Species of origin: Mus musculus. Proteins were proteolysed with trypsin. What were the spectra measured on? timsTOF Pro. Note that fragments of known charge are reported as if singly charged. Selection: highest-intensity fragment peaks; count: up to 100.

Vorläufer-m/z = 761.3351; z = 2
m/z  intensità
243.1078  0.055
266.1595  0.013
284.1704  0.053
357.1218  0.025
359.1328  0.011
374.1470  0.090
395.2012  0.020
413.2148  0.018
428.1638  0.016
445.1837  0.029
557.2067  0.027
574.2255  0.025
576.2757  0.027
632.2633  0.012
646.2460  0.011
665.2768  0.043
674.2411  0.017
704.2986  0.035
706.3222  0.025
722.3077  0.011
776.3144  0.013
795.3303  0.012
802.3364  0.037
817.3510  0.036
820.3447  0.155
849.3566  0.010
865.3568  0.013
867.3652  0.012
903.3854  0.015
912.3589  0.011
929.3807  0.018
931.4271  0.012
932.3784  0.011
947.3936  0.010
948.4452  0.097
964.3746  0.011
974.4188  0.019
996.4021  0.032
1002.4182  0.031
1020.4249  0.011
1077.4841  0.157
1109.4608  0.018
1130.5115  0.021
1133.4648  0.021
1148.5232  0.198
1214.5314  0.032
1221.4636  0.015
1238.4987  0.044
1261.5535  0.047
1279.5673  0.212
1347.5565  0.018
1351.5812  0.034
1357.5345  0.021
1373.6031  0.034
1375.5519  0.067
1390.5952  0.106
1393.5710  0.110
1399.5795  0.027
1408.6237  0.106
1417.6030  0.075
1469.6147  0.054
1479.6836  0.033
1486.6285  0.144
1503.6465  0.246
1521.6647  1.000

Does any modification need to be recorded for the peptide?
No, nothing to report.

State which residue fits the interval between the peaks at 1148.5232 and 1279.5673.
Taking the difference yields 131.0441, in agreement with methionine (M), residue mass 131.0405.

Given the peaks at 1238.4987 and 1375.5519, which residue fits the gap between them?
Spacing 137.0532 -> histidine (H), residue mass 137.0589.

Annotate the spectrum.
243.1078 b2, 266.1595 y2-H2O, 284.1704 y2, 357.1218 b3-NH3, 374.1470 b3, 395.2012 y3-H2O, 413.2148 y3, 428.1638 b4-NH3, 445.1837 b4, 557.2067 b5-NH3, 574.2255 b5, 576.2757 y4, 802.3364 y6-H2O, 817.3510 b7, 820.3447 y6, 929.3807 b8-NH3, 931.4271 y7-NH3, 948.4452 y7, 1077.4841 y8, 1109.4608 b9, 1130.5115 y9-H2O, 1148.5232 y9, 1221.4636 b10-NH3, 1238.4987 b10, 1261.5535 y10-H2O, 1279.5673 y10, 1347.5565 a11, 1357.5345 b11-H2O, 1375.5519 b11, 1390.5952 y11-NH3, 1521.6647 precursor

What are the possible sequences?
NQMAEKDEYEHK [firm, 99%]